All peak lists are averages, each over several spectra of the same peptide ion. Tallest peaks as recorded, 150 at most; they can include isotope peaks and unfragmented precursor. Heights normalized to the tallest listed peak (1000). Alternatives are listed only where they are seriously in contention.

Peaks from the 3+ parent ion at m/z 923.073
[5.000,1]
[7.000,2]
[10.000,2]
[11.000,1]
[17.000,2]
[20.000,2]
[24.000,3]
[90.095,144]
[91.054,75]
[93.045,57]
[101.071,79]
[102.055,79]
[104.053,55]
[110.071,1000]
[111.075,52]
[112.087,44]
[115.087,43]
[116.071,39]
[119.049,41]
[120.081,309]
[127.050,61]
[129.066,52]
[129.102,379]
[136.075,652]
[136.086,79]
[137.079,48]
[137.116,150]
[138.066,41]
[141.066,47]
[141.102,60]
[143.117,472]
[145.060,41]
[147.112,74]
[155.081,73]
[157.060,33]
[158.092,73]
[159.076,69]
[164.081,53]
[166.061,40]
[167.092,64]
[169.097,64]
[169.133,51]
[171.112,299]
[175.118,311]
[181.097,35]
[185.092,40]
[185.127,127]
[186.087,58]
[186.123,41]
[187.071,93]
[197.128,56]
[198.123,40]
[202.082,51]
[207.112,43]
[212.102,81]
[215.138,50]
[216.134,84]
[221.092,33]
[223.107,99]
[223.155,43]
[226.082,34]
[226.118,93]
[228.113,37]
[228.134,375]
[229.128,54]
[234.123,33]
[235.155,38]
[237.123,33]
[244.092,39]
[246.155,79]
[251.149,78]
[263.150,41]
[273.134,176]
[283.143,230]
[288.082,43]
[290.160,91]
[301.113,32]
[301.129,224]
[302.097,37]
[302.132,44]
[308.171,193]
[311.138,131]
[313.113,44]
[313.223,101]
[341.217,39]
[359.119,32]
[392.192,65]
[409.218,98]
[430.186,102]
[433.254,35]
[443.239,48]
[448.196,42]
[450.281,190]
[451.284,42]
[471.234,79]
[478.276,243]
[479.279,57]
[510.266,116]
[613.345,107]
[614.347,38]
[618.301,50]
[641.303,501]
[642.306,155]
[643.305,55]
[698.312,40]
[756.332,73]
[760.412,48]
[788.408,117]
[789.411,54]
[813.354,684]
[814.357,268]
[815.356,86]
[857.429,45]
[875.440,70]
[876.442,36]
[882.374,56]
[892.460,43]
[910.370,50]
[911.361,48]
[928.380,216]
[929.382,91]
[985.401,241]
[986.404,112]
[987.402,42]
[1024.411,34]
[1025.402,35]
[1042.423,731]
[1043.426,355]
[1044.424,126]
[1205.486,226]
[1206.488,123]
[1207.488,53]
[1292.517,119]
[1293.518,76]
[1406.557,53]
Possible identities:
  AVGLHYFSKGN[+0.9840]GENSYGGN[+0.9840]GDMTYAR (0.95)
Mods: deamidation on N11 and deamidation on N19
Cleavages seen: 19 of 25
Organism: Escherichia coli
Order taken from the database: A1-V2, Y6-F7, K9-E13
Explained peaks: 102.06 [imm. E]; 104.05 [imm. M]; 110.07 [imm. H]; 111.08 [imm. H iso1]; 112.09 [imm. R-NH3]; 120.08 [imm. F]; 136.08 [imm. Y]; 137.08 [imm. Y iso1]; 143.12 [a2]; 158.09 [y1-NH3]; 159.08 [int GE-CO]; 171.11 [b2]; 175.12 [y1]; 186.12 [int KG]; 187.07 [int GE]; 198.12 [int SK-H2O]; 202.08 [int NS]; 216.13 [int SK]; 221.09 [int YG]; 223.16 [int LH-CO]; 226.08 [int EN-H2O]; 228.13 [b3]; 229.13 [y2-NH3]; 244.09 [int EN]; 246.16 [y2]; 251.15 [int LH]; 273.13 [int HY-CO]; 283.14 [int YF-CO]; 288.08 [int N[+0.9840]GD]; 301.11 [int GEN]; 301.13 [int HY]; 302.10 [int N[+0.9840]GE]; 302.13 [int HY iso1]; 308.17 [int GLH]; 311.14 [int YF]; 313.22 [a4]; 341.22 [b4]; 359.12 [int GN[+0.9840]GE]; 392.19 [y3-NH3]; 409.22 [y3]; 448.20 [int HYF]; 450.28 [a5]; 451.28 [a5 iso1]; 471.23 [int GLHY]; 478.28 [b5]; 479.28 [b5 iso1]; 510.27 [y4]; 641.30 [y5]; 642.31 [y5 iso1]; 643.31 [y5 iso2]; 756.33 [y6]; 760.41 [a7]; 788.41 [b7]; 789.41 [b7 iso1]; 813.35 [y7]; 814.36 [y7 iso1]; 815.36 [y7 iso2]; 857.43 [b8-H2O]; 875.44 [b8]; 876.44 [b8 iso1]; 910.37 [y8-H2O]; 911.36 [y8-NH3]; 928.38 [y8]; 929.38 [y8 iso1]; 985.40 [y9]; 986.40 [y9 iso1]; 987.40 [y9 iso2]; 1024.41 [y10-H2O]; 1025.40 [y10-NH3]; 1042.42 [y10]; 1043.43 [y10 iso1]; 1044.42 [y10 iso2]; 1205.49 [y11]; 1206.49 [y11 iso1]; 1207.49 [y11 iso2]; 1292.52 [y12]; 1293.52 [y12 iso1]; 1406.56 [y13]

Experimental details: Species: Escherichia coli. The peptide ions were fragmented by HCD.